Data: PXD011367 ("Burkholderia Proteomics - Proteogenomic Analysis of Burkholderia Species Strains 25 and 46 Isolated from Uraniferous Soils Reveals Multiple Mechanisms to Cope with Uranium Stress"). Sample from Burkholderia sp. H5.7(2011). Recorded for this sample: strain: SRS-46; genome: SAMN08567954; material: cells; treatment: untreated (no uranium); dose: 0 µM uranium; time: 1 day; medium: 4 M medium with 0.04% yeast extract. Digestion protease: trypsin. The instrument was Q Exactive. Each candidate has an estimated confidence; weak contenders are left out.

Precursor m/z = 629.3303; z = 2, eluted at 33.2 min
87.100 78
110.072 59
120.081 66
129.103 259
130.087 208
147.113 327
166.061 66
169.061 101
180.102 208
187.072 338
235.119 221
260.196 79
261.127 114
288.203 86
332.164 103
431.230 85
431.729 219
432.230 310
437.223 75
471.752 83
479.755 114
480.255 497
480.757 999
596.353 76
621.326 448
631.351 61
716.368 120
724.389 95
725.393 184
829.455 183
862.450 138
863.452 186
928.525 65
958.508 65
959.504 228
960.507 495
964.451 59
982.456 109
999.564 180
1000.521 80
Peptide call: EGLPHETFSLK
Confidence: firm
Molecular formula: C57H88N14O18
Theoretical neutral mass: 1256.6401 Da
Explained intensity: 25%
Bond coverage: 7 of 10
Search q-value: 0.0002
From protein: Type VI secretion system tube protein Hcp (hcp, A0A106IEA9)
Measured neutral mass: 1256.646 Da
Residues the ladder does not order: E1-G2, T7-S9
Assigned peaks:
87.100 78 none
110.072 59 Imm-H
120.081 66 Imm-F
129.103 259 y(1)-H2O
130.087 208 y(1)-NH3
147.113 327 y(1)
166.061 66 none
169.061 101 b(2)-H2O
180.102 208 none
187.072 338 b(2)
235.119 221 none
260.196 79 y(2)
261.127 114 none
288.203 86 none
332.164 103 b(6)++
431.230 85 y(7)++
431.729 219 none
432.230 310 none
437.223 75 none
471.752 83 none
479.755 114 y(8)++
480.255 497 none
480.757 999 none
596.353 76 none
621.326 448 none
631.351 61 none
716.368 120 none
724.389 95 y(6)
725.393 184 none
829.455 183 none
862.450 138 none
863.452 186 none
928.525 65 none
958.508 65 y(8)
959.504 228 none
960.507 495 none
964.451 59 none
982.456 109 none
999.564 180 none
1000.521 80 none